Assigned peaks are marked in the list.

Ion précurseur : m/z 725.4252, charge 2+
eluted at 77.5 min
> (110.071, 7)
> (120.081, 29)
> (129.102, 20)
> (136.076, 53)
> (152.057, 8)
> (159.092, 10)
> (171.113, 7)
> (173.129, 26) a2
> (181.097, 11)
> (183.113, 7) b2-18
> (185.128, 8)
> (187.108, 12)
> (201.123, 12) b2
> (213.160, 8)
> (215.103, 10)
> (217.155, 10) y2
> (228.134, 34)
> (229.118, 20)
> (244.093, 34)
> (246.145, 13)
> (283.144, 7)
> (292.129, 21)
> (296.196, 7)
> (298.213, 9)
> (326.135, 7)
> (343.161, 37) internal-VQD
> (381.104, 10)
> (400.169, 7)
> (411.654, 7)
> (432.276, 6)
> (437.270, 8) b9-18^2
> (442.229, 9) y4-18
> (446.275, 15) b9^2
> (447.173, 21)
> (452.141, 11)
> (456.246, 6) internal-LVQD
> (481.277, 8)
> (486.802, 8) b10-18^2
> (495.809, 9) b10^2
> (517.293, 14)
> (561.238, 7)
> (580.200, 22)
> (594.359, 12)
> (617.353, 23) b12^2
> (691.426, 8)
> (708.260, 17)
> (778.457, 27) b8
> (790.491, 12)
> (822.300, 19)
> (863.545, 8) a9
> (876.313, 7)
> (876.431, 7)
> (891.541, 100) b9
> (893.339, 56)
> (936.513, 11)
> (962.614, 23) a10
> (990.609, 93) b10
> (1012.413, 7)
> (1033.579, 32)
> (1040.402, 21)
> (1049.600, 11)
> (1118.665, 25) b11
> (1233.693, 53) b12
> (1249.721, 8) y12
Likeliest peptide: TVGPRGPLLVQDVV 0.90
Modifications: none; Calculated mass: 1448.8351 Da; Precursor mass error: +0.5 ppm; Cleavages seen: 6 of 13; Neutral mass: 1448.836 Da

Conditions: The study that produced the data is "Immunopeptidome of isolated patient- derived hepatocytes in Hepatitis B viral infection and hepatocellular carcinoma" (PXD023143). Sample source (organism): Homo sapiens. The sample: extract: HLA-I bound peptides (immunoprecipitation). Which protease was used? None; the peptides were measured undigested. Fragmentation by HCD; spectra measured on Orbitrap Fusion Lumos.